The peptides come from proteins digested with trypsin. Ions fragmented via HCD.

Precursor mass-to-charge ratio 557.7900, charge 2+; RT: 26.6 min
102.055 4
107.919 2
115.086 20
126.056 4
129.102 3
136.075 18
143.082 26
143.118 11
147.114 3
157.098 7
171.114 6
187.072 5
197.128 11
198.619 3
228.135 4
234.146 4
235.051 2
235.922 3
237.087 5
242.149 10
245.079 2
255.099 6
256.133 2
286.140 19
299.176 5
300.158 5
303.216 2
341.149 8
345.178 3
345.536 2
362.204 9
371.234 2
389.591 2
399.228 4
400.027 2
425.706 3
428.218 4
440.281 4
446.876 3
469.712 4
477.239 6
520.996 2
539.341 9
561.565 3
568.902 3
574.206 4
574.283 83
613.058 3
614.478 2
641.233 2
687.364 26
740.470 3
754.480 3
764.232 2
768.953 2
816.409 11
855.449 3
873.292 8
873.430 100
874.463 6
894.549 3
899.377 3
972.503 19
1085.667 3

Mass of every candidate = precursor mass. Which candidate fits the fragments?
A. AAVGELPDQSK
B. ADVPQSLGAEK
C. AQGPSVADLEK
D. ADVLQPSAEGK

The answer is A.

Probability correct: 99%
Fragment ions: 147.114 (y1), 234.146 (y2), 362.204 (y3), 477.239 (y4), 574.283 (y5), 687.364 (y6), 816.409 (y7), 873.430 (y8), 972.503 (y9), 143.082 (b2), 242.149 (b3), 299.176 (b4), 428.218 (b5), 129.102 (y1-18), 345.178 (y3-17), 115.086 (a2), 143.118 (int AV-28), 157.098 (int VG), 171.114 (int AV), 187.072 (int GE), 228.135 (int AVG), 286.140 (int VGE), 300.158 (int GEL), 102.055 (E immonium)